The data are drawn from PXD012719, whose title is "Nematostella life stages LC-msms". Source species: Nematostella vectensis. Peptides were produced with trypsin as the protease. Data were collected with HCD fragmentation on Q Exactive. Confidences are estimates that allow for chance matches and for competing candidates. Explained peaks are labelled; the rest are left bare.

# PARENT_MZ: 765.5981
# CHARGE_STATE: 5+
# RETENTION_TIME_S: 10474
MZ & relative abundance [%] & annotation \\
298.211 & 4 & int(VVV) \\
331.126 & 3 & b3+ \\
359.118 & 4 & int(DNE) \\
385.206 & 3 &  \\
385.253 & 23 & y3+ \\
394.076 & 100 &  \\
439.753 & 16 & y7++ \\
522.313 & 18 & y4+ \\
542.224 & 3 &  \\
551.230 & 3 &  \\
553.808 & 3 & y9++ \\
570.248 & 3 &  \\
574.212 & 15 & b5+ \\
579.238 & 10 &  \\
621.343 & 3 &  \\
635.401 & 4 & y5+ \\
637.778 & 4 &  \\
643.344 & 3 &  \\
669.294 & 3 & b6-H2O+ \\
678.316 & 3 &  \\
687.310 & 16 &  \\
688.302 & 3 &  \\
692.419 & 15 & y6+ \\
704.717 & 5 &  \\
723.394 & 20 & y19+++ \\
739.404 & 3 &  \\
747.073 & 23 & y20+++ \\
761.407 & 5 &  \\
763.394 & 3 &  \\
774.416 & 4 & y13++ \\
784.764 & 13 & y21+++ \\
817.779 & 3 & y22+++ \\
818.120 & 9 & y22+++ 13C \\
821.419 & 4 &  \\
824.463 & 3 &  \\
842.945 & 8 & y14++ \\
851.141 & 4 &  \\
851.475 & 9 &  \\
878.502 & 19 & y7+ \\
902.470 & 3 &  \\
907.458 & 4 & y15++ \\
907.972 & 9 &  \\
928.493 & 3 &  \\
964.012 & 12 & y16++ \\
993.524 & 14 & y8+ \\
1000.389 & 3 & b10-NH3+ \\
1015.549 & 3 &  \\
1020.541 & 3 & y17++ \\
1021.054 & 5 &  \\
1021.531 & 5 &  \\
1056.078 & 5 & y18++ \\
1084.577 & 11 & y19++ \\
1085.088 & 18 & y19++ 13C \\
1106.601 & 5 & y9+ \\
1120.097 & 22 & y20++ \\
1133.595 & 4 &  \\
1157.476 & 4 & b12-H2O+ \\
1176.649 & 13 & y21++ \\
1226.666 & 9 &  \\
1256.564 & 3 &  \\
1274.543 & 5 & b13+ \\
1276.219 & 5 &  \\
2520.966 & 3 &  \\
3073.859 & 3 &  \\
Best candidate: SQDNEIGDGTTGVVVLAGALLEHAEQLLDWGIHPIR
How sure: 0.99
Elemental formula: C168H267N47O55
Calculated monoisotopic mass: 3822.9541 Da
Precursor error: +0.0 ppm
Bonds covered: 20 of 35
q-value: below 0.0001
Precursor neutral mass: 3822.954 Da